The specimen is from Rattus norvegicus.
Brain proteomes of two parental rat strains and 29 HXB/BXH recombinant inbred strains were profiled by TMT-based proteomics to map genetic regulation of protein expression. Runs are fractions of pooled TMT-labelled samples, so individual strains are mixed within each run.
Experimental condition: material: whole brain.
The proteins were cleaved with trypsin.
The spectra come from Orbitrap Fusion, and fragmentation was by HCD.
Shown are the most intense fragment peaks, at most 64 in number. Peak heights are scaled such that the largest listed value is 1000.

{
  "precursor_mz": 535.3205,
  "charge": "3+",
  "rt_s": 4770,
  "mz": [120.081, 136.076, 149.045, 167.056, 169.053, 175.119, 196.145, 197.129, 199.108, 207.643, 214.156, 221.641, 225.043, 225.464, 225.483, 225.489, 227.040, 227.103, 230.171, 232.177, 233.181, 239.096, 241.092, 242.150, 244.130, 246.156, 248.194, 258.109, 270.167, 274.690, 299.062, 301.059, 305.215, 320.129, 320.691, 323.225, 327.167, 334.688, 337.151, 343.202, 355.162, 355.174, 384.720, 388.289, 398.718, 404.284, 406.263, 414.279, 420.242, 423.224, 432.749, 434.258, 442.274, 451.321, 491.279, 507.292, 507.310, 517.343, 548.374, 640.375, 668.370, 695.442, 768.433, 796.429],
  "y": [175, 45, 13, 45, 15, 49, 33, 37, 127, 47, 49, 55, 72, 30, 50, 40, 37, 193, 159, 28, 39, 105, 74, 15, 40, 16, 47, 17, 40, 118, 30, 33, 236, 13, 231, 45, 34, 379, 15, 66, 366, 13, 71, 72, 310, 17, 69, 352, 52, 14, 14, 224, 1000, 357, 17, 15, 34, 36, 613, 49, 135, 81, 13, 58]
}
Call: [TMTpro]-HPEQIFPK[TMTpro], 0.99
Modified residues: a TMTpro tag on the N-terminus and a TMTpro tag on K8
Monoisotopic mass: 1602.9379 Da
Share of listed intensity explained: 69%
Bonds covered: 7 of 7
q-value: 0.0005
Protein match: Small ribosomal subunit protein uS9m (Mrps9, A6INQ7)
Position in protein: 127-134
Measured neutral mass: 1602.940 Da
Order taken from the database: none
Peak identities:
mz,ion
442.274,b1
548.374,y2
334.688,b3^2+
355.162,int(PEQ)
451.321,y1
414.279,a1
398.718,b4^2+
305.215,cleaved tag
227.103,int(PE)
120.081,Imm-F
668.370,b3
199.108,int(PE-CO)
274.690,y2^2+
695.442,y3
796.429,b4
221.641,b1^2+
640.375,a3
214.156,int(QI-CO)
270.167,b2^2+
258.109,int(EQ)
337.151,int(PEQ-H2O)
242.150,int(QI)
768.433,a4